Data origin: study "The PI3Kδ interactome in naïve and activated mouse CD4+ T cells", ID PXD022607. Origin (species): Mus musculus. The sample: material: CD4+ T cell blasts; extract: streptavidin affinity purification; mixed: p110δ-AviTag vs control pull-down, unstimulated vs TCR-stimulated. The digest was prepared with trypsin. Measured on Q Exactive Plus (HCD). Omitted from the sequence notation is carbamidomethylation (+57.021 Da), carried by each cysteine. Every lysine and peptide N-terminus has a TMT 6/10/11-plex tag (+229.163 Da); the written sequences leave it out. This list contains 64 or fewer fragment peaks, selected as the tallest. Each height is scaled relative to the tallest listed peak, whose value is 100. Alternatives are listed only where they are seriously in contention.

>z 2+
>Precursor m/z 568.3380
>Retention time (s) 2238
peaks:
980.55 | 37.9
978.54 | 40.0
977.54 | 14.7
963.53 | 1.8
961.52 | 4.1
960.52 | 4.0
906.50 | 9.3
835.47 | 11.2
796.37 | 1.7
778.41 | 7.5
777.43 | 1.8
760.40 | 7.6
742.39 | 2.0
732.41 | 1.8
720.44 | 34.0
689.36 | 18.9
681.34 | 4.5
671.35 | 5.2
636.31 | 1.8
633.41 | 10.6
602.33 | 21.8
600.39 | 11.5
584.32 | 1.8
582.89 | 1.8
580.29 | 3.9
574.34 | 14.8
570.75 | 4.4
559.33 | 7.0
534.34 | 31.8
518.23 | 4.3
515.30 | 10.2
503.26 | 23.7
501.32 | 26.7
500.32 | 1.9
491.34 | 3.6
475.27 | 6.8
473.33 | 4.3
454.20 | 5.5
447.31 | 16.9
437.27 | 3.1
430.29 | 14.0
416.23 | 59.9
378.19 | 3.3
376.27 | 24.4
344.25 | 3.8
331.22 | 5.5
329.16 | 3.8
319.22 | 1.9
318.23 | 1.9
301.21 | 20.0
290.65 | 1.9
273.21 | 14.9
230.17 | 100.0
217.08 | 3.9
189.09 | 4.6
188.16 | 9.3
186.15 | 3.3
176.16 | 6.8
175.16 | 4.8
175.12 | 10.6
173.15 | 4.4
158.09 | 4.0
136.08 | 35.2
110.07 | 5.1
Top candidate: ADSVSAK
Probability correct: 99%
Mods: only the fixed ones
Molecular formula: C43[13C]8H88N10[15N]2O16
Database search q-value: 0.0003
Observed mass: 1134.661 Da
Matched peaks: intact tag 230.17; a1 273.21; b1 301.21; y1 376.27; b2 416.23; y2-NH3 430.29; y2 447.31; a3 475.27; b3 503.26; y3 534.34; precursor-H2O^2 559.33; a4 574.34; b4-H2O 584.32; b4 602.33; y4 633.41; b5-H2O 671.35; b5 689.36; y5 720.44; a6 732.41; b6-H2O 742.39; b6 760.40; y6 835.47